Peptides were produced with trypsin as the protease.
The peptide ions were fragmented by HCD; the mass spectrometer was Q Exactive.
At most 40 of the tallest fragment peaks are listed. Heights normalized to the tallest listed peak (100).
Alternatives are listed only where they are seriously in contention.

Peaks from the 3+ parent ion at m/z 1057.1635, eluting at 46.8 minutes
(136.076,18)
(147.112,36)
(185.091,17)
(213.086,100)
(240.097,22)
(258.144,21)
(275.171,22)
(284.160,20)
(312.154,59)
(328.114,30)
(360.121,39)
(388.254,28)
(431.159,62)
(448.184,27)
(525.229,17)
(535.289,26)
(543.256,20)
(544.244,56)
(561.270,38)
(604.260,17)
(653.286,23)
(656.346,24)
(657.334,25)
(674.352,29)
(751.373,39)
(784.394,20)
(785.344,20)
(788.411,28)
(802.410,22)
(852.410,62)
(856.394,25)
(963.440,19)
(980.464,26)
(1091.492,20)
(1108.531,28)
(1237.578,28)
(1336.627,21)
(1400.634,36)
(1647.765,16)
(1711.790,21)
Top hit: QTM(ox)ALLQQGENLDPDVYEQQTSEM(ox)LQK [0.99]
Modifications: oxidation on M3 and oxidation on M24; Calculated monoisotopic mass: 3168.4591 Da; Share of listed intensity explained: 83%; Neutral mass: 3168.469 Da; Residues the ladder does not order: Q1-A4, Q8-D13, P14-V16, T21-E23
Marked peaks:
ion	m/z
y(1)+	147.112
y(2)+	275.171
y(3)+	388.254
y(4)+	535.289
y(7)+	852.410
y(8)+	980.464
y(9)+	1108.531
y(10)+	1237.578
y(11)+	1400.634
y(14)+	1711.790
y(14)++	856.394
b(4)+	448.184
b(5)+	561.270
b(6)+	674.352
b(7)+	802.410
y(2)-NH3+	258.144
y(7)-CH4SO+	788.411
y(8)-NH3+	963.440
y(9)-NH3+	1091.492
y(11)-CH4SO+	1336.627
b(2)-NH3+	213.086
b(3)-NH3+	360.121
b(4)-NH3+	431.159
b(5)-H2O+	543.256
b(5)-NH3+	544.244
b(6)-H2O+	656.346
b(7)-H2O+	784.394
int PDV	312.154
int DPD	328.114
int PDVYE	604.260
immonium Y	136.076